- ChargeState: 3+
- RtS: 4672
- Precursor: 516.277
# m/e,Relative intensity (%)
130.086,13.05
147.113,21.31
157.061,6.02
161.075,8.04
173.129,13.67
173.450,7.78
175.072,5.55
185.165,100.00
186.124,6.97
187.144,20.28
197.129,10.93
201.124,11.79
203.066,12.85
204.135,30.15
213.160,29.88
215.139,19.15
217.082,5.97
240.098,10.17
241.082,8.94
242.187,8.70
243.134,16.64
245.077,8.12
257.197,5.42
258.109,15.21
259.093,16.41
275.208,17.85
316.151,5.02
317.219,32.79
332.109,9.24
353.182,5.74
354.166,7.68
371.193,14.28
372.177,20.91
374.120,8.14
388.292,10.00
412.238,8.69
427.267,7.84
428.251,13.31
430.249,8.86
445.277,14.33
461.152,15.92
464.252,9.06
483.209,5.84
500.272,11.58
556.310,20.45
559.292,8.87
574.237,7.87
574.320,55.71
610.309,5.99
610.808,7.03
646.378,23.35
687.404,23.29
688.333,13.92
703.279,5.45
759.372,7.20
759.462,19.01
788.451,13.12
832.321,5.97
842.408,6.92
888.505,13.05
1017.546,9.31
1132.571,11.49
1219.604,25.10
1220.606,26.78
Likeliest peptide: GMKLEEATIEQLGK (confidence 99%)
Bonds covered: 10 of 13
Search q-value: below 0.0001
Source protein: Chaperonin GroEL (groEL, Q8R5X7)
Species: Fusobacterium nucleatum
Observed mass: 1545.809 Da
Peak identities: {"130.086": "y1-NH3", "147.113": "y1", "161.075": "a2", "186.124": "y2-H2O", "204.135": "y2", "317.219": "y3", "353.182": "internal IEQ-H2O", "354.166": "internal LEE-H2O", "371.193": "internal IEQ", "372.177": "internal LEE", "412.238": "b4-H2O", "427.267": "y4-H2O", "428.251": "y4-NH3", "430.249": "b4", "445.277": "y4", "500.272": "internal KLEE", "556.310": "y5-H2O", "559.292": "b5", "574.320": "y5", "687.404": "y6", "688.333": "b6", "759.372": "b7", "788.451": "y7", "842.408": "b8-H2O"}
Likely interfering peptide: LVISDEEIEEIKK, charge 3, m/z 515.62; its peaks: b2 213.160, y2 275.208, y3 388.292, y5 646.378, y6 759.462, y7 888.505, y8 1017.546, y9 1132.571, y10 1219.604

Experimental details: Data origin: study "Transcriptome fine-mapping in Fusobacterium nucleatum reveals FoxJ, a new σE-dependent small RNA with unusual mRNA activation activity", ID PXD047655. The sample derives from Fusobacterium nucleatum subsp. nucleatum ATCC 23726. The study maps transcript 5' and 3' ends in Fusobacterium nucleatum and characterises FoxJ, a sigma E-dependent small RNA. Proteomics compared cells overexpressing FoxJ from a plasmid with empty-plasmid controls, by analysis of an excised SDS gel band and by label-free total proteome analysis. Sample conditions: strain: ATCC 23726; material: cells; genome: NZ_CP028109.1. enzyme=trypsin. Spectra were recorded on Orbitrap Fusion using HCD fragmentation.